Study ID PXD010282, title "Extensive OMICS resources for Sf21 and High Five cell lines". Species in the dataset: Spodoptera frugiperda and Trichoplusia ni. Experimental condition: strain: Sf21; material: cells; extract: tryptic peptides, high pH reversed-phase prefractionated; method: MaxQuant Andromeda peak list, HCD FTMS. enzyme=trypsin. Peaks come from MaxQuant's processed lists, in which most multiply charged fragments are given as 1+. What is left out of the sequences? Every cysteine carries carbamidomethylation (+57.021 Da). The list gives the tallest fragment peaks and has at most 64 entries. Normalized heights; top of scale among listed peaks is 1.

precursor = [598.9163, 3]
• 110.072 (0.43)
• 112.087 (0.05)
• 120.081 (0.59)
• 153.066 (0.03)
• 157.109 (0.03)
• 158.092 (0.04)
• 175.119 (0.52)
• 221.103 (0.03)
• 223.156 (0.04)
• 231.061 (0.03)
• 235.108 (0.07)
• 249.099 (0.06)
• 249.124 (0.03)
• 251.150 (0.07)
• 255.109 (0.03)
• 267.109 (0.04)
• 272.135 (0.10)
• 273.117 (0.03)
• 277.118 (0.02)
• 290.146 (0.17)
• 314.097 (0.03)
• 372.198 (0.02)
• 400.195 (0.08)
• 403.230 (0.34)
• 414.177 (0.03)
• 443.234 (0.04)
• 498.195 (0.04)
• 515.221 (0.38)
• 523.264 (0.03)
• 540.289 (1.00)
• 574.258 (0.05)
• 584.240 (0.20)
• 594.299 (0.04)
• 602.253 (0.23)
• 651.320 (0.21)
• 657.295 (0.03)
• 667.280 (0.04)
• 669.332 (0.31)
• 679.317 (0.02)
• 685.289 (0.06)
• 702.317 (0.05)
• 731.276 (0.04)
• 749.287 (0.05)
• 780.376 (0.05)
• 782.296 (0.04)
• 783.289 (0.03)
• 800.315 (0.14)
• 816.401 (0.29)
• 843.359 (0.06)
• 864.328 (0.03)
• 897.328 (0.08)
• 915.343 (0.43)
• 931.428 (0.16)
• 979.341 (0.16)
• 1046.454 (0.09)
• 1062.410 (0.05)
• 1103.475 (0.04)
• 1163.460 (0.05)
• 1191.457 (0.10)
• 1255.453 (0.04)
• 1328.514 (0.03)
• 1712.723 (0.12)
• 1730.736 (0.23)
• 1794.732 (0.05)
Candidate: RDQDSM[Oxidation]DDFEHLDR (prob. 99%)
PTMs: oxidation on M6; Elemental formula: C71H107N23O30S; Calculated monoisotopic mass: 1793.7275 Da; Precursor mass error: -0.2 ppm; Explained intensity: 86%; Backbone bonds with an ion: 12 of 13; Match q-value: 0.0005; Precursor neutral mass: 1793.727 Da; Order not shown by the fragments: R1-D2
Peak identities: 175.119 -> y1; 290.146 -> y2; 403.230 -> y3; 540.289 -> y4; 669.332 -> y5; 816.401 -> y6; 931.428 -> y7; 1046.454 -> y8; 272.135 -> b2; 400.195 -> b3; 515.221 -> b4; 602.253 -> b5; 749.287 -> b6; 979.341 -> b8; 1255.453 -> b10; 157.109 -> y1-H2O; 158.092 -> y1-NH3; 273.117 -> y2-NH3; 523.264 -> y4-NH3; 651.320 -> y5-H2O; 255.109 -> b2-NH3; 498.195 -> b4-NH3; 584.240 -> b5-H2O; 685.289 -> b6-CH4SO; 731.276 -> b6-H2O; 800.315 -> b7-CH4SO; 915.343 -> b8-CH4SO; 1062.410 -> b9-CH4SO; 1191.457 -> b10-CH4SO; 1328.514 -> b11-CH4SO; 372.198 -> a3; 574.258 -> a5; 1794.732 -> parent; 223.156 -> int HL-CO; 231.061 -> int DD; 249.099 -> int EH-H2O; 249.124 -> int FE-CO; 251.150 -> int HL; 267.109 -> int EH; 277.118 -> int FE; 414.177 -> int FEH; 110.072 -> immonium H; 112.087 -> immonium R-NH3; 120.081 -> immonium F